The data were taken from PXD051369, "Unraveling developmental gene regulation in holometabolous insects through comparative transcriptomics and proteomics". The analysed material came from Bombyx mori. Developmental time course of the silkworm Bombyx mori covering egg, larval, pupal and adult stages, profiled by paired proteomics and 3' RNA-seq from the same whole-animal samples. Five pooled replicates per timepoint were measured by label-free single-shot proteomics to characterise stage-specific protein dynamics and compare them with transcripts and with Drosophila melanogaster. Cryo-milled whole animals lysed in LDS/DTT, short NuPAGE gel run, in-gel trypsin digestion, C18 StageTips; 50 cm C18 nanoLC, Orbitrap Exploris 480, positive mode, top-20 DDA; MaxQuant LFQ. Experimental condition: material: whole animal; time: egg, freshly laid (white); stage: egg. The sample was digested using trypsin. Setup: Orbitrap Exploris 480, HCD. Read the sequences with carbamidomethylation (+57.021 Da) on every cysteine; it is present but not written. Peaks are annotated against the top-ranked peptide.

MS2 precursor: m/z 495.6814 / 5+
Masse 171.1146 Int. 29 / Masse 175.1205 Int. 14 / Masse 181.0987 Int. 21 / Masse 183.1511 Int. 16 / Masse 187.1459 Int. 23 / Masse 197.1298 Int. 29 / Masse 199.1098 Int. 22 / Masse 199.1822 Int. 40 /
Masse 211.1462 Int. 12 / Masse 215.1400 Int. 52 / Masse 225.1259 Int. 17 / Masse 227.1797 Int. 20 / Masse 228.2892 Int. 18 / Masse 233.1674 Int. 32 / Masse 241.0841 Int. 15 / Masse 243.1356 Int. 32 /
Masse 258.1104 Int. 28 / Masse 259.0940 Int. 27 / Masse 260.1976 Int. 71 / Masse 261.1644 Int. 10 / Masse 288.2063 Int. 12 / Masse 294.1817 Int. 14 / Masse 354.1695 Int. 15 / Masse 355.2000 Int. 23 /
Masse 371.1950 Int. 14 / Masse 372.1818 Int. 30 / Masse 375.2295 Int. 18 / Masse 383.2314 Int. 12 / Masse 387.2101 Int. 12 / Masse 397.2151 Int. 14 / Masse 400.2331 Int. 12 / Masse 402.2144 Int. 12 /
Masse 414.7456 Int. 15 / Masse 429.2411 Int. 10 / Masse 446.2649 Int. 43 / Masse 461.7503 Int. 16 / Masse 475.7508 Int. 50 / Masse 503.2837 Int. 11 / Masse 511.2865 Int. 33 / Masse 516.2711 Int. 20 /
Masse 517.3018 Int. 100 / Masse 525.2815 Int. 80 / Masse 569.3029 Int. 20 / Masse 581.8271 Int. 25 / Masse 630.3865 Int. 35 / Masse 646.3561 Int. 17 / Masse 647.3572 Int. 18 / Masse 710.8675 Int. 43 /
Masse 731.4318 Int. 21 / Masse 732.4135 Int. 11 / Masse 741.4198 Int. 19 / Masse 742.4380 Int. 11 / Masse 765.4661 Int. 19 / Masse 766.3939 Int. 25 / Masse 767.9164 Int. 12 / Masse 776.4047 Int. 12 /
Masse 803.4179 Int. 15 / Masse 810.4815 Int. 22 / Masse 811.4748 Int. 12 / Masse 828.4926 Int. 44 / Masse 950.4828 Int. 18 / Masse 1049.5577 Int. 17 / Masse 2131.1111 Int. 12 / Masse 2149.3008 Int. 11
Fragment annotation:
y2 +LK	260.1976
y3 +D	375.2295
y4 +A	446.2649
y5 +A	517.3018
y6 +L	630.3865
y7 +T	731.4318
y8 +P	828.4926
y8^2	414.7456
b2 +LT	215.1400
b7	803.4179
b7^2	402.2144
b8 +F	950.4828
b8^2	475.7508
b9 +V	1049.5577
b9^2	525.2815
b10^2 +L	581.8271
b11^2 +E	646.3561
b12^2 +E	710.8675
y4-NH3	429.2411
y8-H2O	810.4815
y8-NH3	811.4748
b2-H2O	197.1298
b9-H2O^2	516.2711
a2	187.1459
int PT-CO	171.1146
int PT-H2O	181.0987
int LP-CO	183.1511
int PT	199.1098
int LP	211.1462
int LE-H2O	225.1259
int EE-H2O	241.0841
int LE	243.1356
int AAD	258.1104
int EE	259.0940
int LEE-H2O	354.1695
int LAAD	371.1950
int LEE	372.1818
int PTLA	383.2314
Putative IDs:
- LTHKHDAFVLEEILPTLAADLK (0.99)
Monoisotopic mass: 2473.3581 Da
Mass error: +5.1 ppm
Explained intensity: 71%
Observed mass: 2473.371 Da
Order taken from the database: L1-T2, H3-A7, L21-K22